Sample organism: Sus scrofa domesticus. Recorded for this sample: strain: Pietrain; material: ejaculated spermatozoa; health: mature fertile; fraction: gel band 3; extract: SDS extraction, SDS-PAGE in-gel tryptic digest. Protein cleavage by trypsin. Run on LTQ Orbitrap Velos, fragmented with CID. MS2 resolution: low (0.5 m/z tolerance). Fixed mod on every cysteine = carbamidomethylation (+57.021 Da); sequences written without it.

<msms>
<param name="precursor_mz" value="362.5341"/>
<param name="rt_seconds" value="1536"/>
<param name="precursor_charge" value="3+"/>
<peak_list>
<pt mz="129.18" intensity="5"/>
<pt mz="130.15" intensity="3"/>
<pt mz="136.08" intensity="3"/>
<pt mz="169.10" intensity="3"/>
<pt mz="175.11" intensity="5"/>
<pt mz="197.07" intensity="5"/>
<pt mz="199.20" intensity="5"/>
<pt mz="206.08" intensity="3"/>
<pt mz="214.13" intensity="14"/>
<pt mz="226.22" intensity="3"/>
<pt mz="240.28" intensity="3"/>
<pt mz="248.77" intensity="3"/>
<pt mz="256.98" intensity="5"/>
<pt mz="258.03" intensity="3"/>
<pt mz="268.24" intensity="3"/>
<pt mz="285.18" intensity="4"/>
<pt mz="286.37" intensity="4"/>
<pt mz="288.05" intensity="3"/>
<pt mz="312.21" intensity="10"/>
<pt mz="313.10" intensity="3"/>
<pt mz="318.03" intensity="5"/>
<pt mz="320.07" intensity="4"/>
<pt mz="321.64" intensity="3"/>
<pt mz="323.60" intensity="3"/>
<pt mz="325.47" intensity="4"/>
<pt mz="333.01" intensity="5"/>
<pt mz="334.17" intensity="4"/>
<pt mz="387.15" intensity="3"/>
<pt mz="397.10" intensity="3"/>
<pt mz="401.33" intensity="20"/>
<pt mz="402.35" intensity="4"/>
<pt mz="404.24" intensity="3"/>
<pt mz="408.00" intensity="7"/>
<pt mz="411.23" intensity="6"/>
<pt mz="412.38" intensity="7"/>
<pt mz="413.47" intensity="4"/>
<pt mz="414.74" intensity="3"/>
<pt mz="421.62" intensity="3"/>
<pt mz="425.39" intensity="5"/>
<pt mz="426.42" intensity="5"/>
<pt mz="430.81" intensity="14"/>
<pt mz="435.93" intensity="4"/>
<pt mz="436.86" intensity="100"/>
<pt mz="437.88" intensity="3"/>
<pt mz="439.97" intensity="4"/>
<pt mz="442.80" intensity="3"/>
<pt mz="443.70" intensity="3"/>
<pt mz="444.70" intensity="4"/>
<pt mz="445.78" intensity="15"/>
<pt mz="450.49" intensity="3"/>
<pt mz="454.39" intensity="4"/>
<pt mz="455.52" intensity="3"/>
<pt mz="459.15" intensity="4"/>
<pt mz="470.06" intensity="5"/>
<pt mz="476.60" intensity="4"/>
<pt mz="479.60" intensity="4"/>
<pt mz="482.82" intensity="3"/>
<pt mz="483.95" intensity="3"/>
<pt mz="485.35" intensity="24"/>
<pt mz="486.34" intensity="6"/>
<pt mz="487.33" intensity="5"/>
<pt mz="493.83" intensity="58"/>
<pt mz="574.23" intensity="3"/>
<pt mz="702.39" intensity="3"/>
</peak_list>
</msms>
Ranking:
* VNAVQYVHR (confidence 0.99)
Precursor mass error: +2.5 ppm; Bonds covered: 8 of 8; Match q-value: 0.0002; Order not fixed by the main ion series: none
Fragment ions: 175.11 y1 | 312.21 y2 | 411.23 y3 | 574.23 y4 | 702.39 y5 | 401.33 y6(2+) | 436.86 y7(2+) | 493.83 y8(2+) | 214.13 b2 | 285.18 b3 | 136.08 Imm-Y